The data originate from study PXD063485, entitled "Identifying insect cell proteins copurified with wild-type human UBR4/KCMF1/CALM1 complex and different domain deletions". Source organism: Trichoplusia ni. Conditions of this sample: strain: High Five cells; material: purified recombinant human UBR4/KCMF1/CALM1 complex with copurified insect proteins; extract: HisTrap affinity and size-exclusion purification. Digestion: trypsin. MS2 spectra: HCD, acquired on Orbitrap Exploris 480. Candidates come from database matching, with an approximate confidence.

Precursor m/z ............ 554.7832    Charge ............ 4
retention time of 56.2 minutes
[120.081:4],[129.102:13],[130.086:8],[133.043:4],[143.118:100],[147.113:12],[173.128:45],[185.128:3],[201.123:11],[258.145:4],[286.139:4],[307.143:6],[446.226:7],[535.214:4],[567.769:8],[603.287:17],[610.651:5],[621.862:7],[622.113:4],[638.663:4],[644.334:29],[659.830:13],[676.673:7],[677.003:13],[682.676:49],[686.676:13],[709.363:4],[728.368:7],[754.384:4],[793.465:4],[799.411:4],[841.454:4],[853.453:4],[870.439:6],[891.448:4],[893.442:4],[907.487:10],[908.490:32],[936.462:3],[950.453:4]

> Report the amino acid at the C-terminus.
K, that is, lysine.

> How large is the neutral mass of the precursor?
Multiplying (m/z − 1.00728) by 4 gives a neutral mass of 2215.104 Da.

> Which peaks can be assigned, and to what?
a1 = 143.118 | y18 3+ = 682.676 | y17 3+ = 644.334 | y10 2+ = 603.287 | y1-H2O = 129.102 | y11 2+ = 659.830 | y1 = 147.113 | y1-NH3 = 130.086 | y9 2+ = 567.769 | y7 2+ = 446.226 | b6 = 728.368 | y2 = 307.143 | y16 3+ = 610.651 | imm. C(cam) = 133.043 | y7 = 891.448 | b7 = 799.411 | a2 = 258.145 | y12 2+ = 709.363 | b2 = 286.139 | int. LA = 185.128

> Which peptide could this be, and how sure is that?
{"(cam)-LDTQRGAVLANELRNNSC(cam)K": "probable"}

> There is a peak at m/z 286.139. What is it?
What appears at m/z 286.139 is b2, namely the first 2 residues (LD), charge 1+.

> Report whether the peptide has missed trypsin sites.
2: after R5 and R14.

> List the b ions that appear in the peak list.
b2, b6 and b7.